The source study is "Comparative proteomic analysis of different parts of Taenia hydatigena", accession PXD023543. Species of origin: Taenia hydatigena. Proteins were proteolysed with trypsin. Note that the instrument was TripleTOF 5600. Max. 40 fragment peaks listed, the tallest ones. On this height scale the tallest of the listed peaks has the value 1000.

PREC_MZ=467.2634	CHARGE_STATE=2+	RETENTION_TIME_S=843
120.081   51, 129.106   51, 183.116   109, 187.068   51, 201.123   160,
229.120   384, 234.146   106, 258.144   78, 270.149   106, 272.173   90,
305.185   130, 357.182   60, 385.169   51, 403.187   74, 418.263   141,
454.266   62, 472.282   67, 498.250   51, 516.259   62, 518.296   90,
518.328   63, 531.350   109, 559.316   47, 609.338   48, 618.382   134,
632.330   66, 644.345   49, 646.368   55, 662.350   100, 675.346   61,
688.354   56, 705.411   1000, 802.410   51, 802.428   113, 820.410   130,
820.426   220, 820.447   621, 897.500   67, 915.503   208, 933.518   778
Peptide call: LDSSLLASK
Reliability: very high
Mods: none; Molecular formula: C40H72N10O15; Calculated monoisotopic mass: 932.5179 Da; Bond coverage: 7 of 8; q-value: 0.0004; Observed mass: 932.512 Da; Order not fixed by the main ion series: S8-K9
Peak identities: 705.411 y7, 820.447 y8, 229.120 b2, 201.123 a2, 418.263 y4, 618.382 y6, 305.185 y3, 802.428 y8-H2O, 531.350 y5, 234.146 y2, 403.187 b4, 516.259 b5, 385.169 b4-H2O, 498.250 b5-H2O